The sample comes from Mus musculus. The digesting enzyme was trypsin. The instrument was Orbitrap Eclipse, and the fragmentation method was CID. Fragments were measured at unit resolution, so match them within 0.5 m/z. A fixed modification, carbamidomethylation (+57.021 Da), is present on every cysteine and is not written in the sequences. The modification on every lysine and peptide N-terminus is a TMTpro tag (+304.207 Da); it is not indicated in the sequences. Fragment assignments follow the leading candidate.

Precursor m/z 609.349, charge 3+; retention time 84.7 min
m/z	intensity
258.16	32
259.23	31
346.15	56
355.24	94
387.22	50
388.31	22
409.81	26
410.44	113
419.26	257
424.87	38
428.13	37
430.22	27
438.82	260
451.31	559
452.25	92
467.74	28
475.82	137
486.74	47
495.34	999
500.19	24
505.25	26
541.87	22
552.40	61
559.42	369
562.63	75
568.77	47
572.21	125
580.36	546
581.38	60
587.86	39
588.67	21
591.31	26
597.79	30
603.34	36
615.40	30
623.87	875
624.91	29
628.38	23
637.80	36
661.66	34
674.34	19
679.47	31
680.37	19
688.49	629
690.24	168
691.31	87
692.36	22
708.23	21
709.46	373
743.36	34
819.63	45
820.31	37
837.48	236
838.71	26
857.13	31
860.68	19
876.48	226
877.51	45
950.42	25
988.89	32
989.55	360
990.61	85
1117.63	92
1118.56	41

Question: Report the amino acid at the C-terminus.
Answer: K, lysine.

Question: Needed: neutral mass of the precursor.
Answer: 1825.025 Da, i.e. (m/z − 1.00728) × 3.

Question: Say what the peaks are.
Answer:
y1 +K: 451.31
y2 +E: 580.36
y3 +E: 709.46
y3++: 355.24
y4 +Q: 837.48
y4++: 419.26
y5++ +L: 475.82
y6++ +W: 568.77
b2 +SL: 505.25
b5 +GQW: 876.48
b5++: 438.82
b6 +L: 989.55
b6++: 495.34
b7 +Q: 1117.63
b7++: 559.42
b8++ +E: 623.87
b9++ +E: 688.49
y1 isotope: 452.25
y2 isotope: 581.38
b5 isotope: 877.51
b6 isotope: 990.61
b7 isotope: 1118.56

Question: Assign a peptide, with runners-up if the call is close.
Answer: SLGQWLQEEK
Estimated probability: 99%

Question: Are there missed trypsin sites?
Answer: It has none.

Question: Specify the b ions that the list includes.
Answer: b2, b5, b6, b7, b8 and b9.

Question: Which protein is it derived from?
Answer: Carbamoyl-phosphate synthase [ammonia], mitochondrial (Cps1, Q8C196), residues 148 to 157.